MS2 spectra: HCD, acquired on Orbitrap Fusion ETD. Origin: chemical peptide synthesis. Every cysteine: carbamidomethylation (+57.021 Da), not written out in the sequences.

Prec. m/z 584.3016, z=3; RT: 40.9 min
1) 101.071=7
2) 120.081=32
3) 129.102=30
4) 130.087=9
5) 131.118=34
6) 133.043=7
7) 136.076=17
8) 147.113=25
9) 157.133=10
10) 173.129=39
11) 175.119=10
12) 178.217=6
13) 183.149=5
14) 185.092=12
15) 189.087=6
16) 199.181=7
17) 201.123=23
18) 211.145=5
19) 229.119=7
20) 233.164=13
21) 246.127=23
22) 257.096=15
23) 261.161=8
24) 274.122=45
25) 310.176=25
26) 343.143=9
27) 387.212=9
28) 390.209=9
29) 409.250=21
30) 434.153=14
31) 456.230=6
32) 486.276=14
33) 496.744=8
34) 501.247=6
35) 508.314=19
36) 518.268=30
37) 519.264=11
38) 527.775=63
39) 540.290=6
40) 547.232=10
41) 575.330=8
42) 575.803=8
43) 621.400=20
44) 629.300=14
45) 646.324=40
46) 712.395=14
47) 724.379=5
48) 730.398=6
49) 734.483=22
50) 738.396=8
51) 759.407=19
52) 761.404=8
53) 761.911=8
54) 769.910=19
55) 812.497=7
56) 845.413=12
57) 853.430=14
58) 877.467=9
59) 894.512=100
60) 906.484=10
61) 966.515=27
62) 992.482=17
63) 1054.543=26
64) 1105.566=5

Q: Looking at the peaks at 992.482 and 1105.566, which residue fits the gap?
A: Peak-to-peak difference 113.084; matches leucine or isoleucine (L/I), residue mass 113.084.

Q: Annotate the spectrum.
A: y1 175.119 | y3 390.209 | y4 518.268 | y5 646.324 | y6 759.407 | y7 906.484 | y11++ 712.395 | y12++ 769.910 | b7 845.413 | b8 992.482 | b8++ 496.744 | b9 1105.566 | y5-NH3 629.300 | a2 185.092 | int(PDTRLF) 730.398 | immonium Q 101.071 | immonium F 120.081 | y4 M+1 519.264

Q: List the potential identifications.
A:
1) DPDTRLFFLQQQSR - 0.99

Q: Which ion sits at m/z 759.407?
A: The peak at m/z 759.407 is y6: the last 6 residues (LQQQSR), charge 1+.

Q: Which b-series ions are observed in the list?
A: b7, b8 and b9.

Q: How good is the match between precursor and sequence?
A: The error is +1.8 ppm relative to the theoretical m/z of 584.3006.